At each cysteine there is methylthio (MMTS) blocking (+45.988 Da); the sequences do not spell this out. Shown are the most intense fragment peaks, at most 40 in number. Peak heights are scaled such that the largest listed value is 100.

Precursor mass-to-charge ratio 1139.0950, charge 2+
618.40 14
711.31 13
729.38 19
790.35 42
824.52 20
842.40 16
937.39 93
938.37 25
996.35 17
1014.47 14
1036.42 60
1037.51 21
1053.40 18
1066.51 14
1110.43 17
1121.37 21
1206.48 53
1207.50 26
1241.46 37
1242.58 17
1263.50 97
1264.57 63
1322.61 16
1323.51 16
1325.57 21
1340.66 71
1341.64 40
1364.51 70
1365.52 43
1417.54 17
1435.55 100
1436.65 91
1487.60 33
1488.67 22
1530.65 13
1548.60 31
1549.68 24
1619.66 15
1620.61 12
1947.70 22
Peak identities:
- 618.40: y6
- 790.35: y8 +GD
- 937.39: y9 +F
- 1036.42: y10 +V
- 1206.48: y12 +GL
- 1263.50: y13 +G
- 1364.51: y14 +T
- 1435.55: y15 +A
- 1548.60: y16 +I
- 1619.66: y17 +A
- 729.38: b7
- 842.40: b8 +I
- 1014.47: b10 +AT
- 1241.46: b13 +GGL
- 1340.66: b14 +V
- 1487.60: b15 +F
- 1417.54: y15-H2O
- 1530.65: y16-H2O
- 711.31: b7-H2O
- 824.52: b8-H2O
- 996.35: b10-H2O
- 1053.40: b11-H2O
- 1110.43: b12-H2O
- 1322.61: b14-H2O
- 938.37: y9 isotope
- 1037.51: y10 isotope
- 1207.50: y12 isotope
- 1242.58: b13 isotope
- 1264.57: y13 isotope
- 1323.51: b14-H2O isotope
- 1341.64: b14 isotope
- 1365.52: y14 isotope
- 1436.65: y15 isotope
- 1488.67: b15 isotope
- 1549.68: y16 isotope
- 1620.61: y17 isotope
Candidates:
* STLQDLAIATGGLVFGDEGTAIK [0.90]
Mods: none | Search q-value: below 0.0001 | Source protein: Heat shock protein 60 (BEMITA_LOCUS8461, A0A7S5HG04) | Position in protein: 309-331 | Taxon: Bemisia tabaci | Precursor neutral mass: 2276.175 Da | Residues whose order the peaks leave open: S1-L6, G12-L13, G16-D17, E18-K23

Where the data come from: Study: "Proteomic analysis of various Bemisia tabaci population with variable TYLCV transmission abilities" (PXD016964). This sample is of Bemisia tabaci origin. Conditions of this sample: material: whole adult insects; medium: cotton seedlings. enzyme=trypsin. Source instrument: LTQ Orbitrap Velos. Fragment m/z values are accurate only to about 0.5.